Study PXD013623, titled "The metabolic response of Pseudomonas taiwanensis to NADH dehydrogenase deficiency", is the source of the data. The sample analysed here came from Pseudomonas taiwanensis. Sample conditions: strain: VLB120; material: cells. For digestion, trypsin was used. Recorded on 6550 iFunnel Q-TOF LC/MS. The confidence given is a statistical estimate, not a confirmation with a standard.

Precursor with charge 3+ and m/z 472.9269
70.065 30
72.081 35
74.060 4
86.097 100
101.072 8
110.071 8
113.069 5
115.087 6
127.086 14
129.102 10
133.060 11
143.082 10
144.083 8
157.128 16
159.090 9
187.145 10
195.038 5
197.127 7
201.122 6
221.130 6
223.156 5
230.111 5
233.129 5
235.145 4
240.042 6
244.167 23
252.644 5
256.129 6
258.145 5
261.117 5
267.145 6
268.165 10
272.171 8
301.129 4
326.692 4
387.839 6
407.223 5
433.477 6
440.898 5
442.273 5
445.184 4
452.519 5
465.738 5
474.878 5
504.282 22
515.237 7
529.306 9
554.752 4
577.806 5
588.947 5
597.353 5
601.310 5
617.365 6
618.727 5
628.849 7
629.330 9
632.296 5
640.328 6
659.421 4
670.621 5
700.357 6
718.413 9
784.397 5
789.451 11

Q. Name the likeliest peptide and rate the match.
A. AAIESGVATLPYPK - almost certain

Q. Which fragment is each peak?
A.
70.065  immonium P
72.081  immonium V
74.060  y1(2+)
86.097  immonium L/I
115.087  a2
129.102  y1-H2O
143.082  b2
244.167  y2
252.644  y4(2+)
407.223  y3
504.282  y4
617.365  y5
628.849  y12-H2O(2+)
629.330  y12-NH3(2+)
718.413  y6
789.451  y7

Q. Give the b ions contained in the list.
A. b2.

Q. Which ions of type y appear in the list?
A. y1, y2, y3, y4, y5, y6 and y7.

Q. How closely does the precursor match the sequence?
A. We calculate m/z 472.9293, so the error is -5.0 ppm.